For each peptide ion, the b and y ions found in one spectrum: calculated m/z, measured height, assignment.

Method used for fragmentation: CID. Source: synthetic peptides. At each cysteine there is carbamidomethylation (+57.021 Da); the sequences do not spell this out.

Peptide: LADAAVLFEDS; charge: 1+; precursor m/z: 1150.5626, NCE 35
442.23,4% = b5;
497.19,2% = y4;
541.30,30% = b6;
610.27,10% = y5;
654.38,45% = b7;
709.34,12% = y6;
780.38,4% = y7;
801.45,64% = b8;
851.41,2% = y8;
930.49,80% = b9;
966.44,4% = y9;
1045.52,100% = b10

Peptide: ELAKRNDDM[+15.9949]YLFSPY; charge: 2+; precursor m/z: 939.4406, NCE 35
279.13,19% = y2;
366.17,21% = y3;
513.23,5% = y4;
598.37,5% = b5;
626.32,6% = y5;
683.33,10% = b11^2;
712.41,8% = b6;
718.81,8% = y11^2;
756.86,48% = b12^2;
782.86,25% = y12^2;
789.38,3% = y6;
800.38,100% = b13^2;
818.38,6% = y13^2;
827.44,46% = b7;
848.90,30% = b14^2;
874.92,10% = y14^2;
942.46,5% = b8;
1051.44,6% = y8;
1089.50,10% = b9;
1252.56,13% = b10;
1365.65,32% = b11;
1436.62,5% = y11;
1512.72,38% = b12;
1564.71,6% = y12;
1599.75,25% = b13

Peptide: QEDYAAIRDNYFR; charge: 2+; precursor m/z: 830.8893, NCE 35
485.25,2% = y3;
527.78,1% = y8^2;
563.29,2% = y9^2;
599.29,34% = y4;
644.83,100% = y10^2;
678.27,2% = b6;
702.34,21% = y11^2;
714.32,6% = y5;
766.86,2% = y12^2;
791.36,2% = b7;
947.46,3% = b8;
1062.49,33% = b9;
1176.53,2% = b10;
1339.59,2% = b11;
1486.66,5% = b12